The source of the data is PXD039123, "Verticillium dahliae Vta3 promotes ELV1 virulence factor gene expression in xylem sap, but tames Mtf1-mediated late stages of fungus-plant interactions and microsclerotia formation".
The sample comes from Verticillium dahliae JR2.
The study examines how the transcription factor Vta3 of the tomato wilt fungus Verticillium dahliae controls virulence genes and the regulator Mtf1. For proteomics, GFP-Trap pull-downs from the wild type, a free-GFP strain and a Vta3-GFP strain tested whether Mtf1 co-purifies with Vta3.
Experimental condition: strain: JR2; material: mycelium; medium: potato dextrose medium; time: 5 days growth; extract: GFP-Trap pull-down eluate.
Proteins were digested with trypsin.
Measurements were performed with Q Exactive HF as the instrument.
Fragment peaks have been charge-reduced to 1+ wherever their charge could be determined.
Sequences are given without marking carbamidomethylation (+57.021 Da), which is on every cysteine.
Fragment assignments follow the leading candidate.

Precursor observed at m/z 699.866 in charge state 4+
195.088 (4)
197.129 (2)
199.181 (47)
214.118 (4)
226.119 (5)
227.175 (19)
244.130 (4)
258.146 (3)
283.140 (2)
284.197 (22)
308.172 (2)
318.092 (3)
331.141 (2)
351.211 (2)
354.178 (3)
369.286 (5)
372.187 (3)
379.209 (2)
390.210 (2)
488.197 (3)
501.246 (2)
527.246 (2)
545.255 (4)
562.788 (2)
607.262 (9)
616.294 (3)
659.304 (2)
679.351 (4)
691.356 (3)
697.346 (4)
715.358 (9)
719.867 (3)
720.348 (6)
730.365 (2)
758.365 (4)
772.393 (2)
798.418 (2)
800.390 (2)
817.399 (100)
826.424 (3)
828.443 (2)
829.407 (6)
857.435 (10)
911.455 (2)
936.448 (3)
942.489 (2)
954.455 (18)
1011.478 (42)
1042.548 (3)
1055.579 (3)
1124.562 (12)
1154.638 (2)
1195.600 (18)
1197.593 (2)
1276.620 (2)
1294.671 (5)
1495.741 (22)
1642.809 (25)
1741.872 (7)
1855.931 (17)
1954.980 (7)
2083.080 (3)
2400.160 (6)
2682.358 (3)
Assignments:
390.21  y4
607.26  y6
720.35  y7
817.40  y8
954.46  y9
1011.48  y10
1124.56  y11
562.79  y11^2
1195.60  y12
1294.67  y13
691.36  y14^2
719.87  y15^2
1495.74  y16
1642.81  y17
1741.87  y18
1855.93  y19
1954.98  y20
2083.08  y21
2400.16  y24
857.44  y26^3
227.18  b2
284.20  b3
1055.58  b10
1154.64  b11
936.45  y9-H2O
1276.62  y26-H2O^2
828.44  b17-NH3^2
199.18  a2
195.09  int(GH)
214.12  int(VN)
244.13  int(DK)
258.15  int(GLS)
308.17  int(IGH)
318.09  int(SDD)
331.14  int(LGC)
379.21  int(AIGH)
Best candidate: ILGLSDDKVNVFGGSVAIGHPLGCSGAR (99%)
Formula: C121H198N36O38S; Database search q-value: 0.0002; Source protein: acetyl-CoA C-acetyltransferase (BJF96_g4310, A0A2J8ECN1); Protein positions: 336-363; Neutral mass: 2795.435 Da; Residues whose order the peaks leave open: S5-D7, G23-C24, S25-R28